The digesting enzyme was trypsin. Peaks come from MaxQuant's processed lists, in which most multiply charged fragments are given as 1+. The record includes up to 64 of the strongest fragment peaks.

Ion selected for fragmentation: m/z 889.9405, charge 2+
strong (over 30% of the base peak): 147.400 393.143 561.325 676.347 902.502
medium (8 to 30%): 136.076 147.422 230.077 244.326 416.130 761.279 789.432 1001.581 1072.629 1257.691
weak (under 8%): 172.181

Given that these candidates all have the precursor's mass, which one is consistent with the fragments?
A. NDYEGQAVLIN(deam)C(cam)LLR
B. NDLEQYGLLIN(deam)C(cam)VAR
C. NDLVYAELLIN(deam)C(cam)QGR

Choice A, NDYEGQAVLIN(deam)C(cam)LLR. Matched ions (b and y): 9 for A, 1 for B and 1 for C.

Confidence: near certain, 99%
Ion assignments: y_4 = 561.325; y_5 = 676.347; y_6 = 789.432; y_7 = 902.502; y_8 = 1001.581; y_9 = 1072.629; y_11 = 1257.691; b_2 = 230.077; b_3 = 393.143; b_7-17 = 761.279; Imm-Y = 136.076